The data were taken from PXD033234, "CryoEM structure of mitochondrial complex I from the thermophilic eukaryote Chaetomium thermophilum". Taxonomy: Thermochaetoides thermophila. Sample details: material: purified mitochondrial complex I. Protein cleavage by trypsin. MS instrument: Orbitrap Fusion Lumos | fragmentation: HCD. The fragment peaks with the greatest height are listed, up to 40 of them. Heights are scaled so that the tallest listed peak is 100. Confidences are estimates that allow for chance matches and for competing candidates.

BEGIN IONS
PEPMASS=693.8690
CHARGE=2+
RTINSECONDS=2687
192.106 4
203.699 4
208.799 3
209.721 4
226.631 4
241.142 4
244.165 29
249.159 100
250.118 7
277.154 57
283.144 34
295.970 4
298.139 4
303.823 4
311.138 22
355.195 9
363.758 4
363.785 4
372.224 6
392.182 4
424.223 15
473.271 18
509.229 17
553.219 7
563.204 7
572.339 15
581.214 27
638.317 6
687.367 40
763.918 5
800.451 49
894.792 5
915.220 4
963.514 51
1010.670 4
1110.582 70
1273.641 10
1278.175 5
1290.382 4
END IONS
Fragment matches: 244.165 y2; 372.224 y3; 473.271 y4; 572.339 y5; 687.367 y6; 800.451 y7; 963.514 y8; 1110.582 y9; 1273.641 y10; 277.154 b2; 424.223 b3; 355.195 y3-NH3; 249.159 a2; 283.144 internal YF-CO; 311.138 internal YF; 392.182 internal YID
Candidate peptides:
1) LYFYIDVTQPK	0.99
Chemical formula: C68H99N13O18; Calculated mass: 1385.7231 Da; Precursor mass error: +0.2 ppm; Bond coverage: 9 of 10; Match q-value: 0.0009; Termini: one end was not made by the enzyme